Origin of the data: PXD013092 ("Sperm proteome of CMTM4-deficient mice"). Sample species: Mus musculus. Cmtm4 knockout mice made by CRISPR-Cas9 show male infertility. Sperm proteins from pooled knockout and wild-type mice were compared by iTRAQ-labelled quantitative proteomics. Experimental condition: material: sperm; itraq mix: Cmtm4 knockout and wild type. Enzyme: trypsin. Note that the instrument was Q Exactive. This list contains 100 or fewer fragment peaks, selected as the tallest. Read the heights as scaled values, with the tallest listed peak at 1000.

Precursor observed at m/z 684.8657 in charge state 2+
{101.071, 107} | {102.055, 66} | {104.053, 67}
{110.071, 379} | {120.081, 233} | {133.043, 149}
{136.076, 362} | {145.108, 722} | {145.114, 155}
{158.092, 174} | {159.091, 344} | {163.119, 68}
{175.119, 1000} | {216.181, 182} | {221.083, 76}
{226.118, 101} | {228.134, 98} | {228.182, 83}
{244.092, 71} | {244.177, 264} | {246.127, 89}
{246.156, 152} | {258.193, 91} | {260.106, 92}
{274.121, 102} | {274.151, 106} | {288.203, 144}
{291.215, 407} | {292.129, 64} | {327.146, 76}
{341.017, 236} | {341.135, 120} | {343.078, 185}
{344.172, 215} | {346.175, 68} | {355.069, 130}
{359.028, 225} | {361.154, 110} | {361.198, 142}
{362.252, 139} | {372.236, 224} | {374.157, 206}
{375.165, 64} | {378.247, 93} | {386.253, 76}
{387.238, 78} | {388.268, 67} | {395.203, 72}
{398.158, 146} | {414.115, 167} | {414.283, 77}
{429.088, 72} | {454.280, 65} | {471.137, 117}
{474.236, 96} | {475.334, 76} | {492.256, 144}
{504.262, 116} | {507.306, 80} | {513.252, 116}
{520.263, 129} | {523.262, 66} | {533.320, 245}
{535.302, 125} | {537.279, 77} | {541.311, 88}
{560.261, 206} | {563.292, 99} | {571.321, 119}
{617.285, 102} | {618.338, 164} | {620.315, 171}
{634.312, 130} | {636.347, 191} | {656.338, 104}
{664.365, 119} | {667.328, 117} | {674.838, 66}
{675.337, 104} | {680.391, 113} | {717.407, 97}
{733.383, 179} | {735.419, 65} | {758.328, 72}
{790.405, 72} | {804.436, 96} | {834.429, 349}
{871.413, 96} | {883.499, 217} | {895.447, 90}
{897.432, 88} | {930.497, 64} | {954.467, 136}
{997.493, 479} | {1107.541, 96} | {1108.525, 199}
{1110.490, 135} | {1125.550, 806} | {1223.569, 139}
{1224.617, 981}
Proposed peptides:
1. (itraq4)-VQYTVC(cam)IWR	secure
Mods: an iTRAQ 4-plex tag on the N-terminus and carbamidomethylation on C6; Error: +1.9 ppm; Intensity explained: 43%; Cleavages seen: 8 of 8; Protein match: Complement C4-B (C4b, P01029); Position in protein: 1460-1468; Species: Mus musculus; Neutral mass: 1367.717 Da
Identified fragments: 175.119 [y1 +R], 361.198 [y2 +W], 634.312 [y4 +C(cam)I], 733.383 [y5 +V], 834.429 [y6 +T], 997.493 [y7 +Y], 1125.550 [y8 +Q], 244.177 [b1 +(itraq4)-V], 372.236 [b2 +Q], 535.302 [b3 +Y], 636.347 [b4 +T], 735.419 [b5 +V], 895.447 [b6 +C(cam)], 158.092 [y1-NH3], 344.172 [y2-NH3], 617.285 [y4-NH3], 1107.541 [y8-H2O], 1108.525 [y8-NH3], 618.338 [b4-H2O], 717.407 [b5-H2O], 216.181 [a1], 507.306 [a3], 361.154 [internal TVC(cam)], 474.236 [internal TVC(cam)I], 101.071 [imm(Q)], 133.043 [imm(C(cam))], 136.076 [imm(Y)], 159.091 [imm(W)], 145.108 [cleaved tag]